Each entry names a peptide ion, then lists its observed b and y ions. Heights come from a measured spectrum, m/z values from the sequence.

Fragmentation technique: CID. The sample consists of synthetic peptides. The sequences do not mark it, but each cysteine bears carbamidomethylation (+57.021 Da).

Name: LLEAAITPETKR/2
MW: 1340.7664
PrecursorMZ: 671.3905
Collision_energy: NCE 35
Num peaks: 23
227.175 8 b2
356.218 7 b3
366.206 2 y6++
404.262 5 y3
422.748 2 y7++
427.255 9 b4
458.267 5 y8++
493.785 13 y9++
498.292 30 b5
533.304 2 y4
558.306 54 y10++
584.335 4 b11++
611.376 16 b6
614.848 13 y11++
630.357 74 y5
712.424 10 b7
731.405 100 y6
844.489 78 y7
915.526 40 y8
938.519 2 b9
986.563 24 y9
1115.605 18 y10
1167.662 2 b11

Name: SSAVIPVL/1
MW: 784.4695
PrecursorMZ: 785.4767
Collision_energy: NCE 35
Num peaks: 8
246.108 5 b3
328.223 74 y3
345.177 23 b4
441.307 18 y4
458.261 100 b5
540.376 7 y5
555.314 8 b6
654.382 46 b7

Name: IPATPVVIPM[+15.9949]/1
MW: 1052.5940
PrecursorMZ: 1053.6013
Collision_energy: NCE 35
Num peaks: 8
376.190 1 y3
383.229 2 b4
579.350 8 b6
671.380 7 y6
678.419 51 b7
772.427 2 y7
791.503 100 b8
888.555 3 b9

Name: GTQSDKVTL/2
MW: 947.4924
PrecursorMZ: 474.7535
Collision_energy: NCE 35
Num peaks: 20
159.076 5 b2
233.150 63 y2
287.135 6 b3
288.174 2 y5++
309.148 2 b6++
331.690 4 y6++
332.218 7 y3
358.682 3 b7++
374.167 11 b4
395.719 100 y7++
409.206 39 b8++
446.243 67 y8++
460.313 25 y4
489.194 6 b5
575.340 20 y5
617.289 13 b6
662.372 54 y6
716.357 86 b7
790.430 13 y7
817.405 78 b8

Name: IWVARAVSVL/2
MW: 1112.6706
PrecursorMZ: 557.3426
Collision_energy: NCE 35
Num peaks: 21
231.170 8 y2
300.171 37 b2
313.692 2 b5++
318.202 20 y3
399.239 16 b3
407.761 2 y8++
417.271 4 y4
442.261 20 b8++
470.276 8 b4
488.308 4 y5
491.795 45 b9++
500.801 8 y9++
626.377 6 b5
644.409 7 y6
697.414 13 b6
715.446 32 y7
796.483 100 b7
814.515 88 y8
883.515 34 b8
982.583 17 b9
1000.594 2 y9